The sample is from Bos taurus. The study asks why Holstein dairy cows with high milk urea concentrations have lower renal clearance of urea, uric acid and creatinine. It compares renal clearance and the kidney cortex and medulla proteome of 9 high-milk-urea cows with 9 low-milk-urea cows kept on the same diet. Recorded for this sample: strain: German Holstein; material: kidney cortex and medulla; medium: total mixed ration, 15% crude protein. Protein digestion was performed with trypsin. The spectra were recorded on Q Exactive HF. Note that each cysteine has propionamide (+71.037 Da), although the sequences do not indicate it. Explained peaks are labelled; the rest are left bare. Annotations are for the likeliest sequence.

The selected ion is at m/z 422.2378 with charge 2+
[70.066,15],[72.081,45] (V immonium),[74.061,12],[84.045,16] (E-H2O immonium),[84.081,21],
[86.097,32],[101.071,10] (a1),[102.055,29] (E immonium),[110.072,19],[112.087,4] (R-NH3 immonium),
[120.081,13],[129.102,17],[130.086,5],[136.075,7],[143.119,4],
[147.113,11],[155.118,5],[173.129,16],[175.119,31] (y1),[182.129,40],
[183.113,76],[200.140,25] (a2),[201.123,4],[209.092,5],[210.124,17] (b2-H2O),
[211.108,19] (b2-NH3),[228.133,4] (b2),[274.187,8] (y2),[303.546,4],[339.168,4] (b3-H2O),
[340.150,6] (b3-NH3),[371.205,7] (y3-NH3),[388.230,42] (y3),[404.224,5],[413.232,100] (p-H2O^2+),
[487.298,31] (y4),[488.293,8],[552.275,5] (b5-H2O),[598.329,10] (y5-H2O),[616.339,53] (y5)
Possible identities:
1. QVEVNVR (confidence 99%)
Molecular formula: C35H62N12O12 | Precursor mass error: +0.0 ppm | Matched intensity: 59% | Source protein: Hepatocyte growth factor-regulated tyrosine kinase substrate (HGS, Q0V8S0) | Residues: 99-105 | Precursor neutral mass: 842.461 Da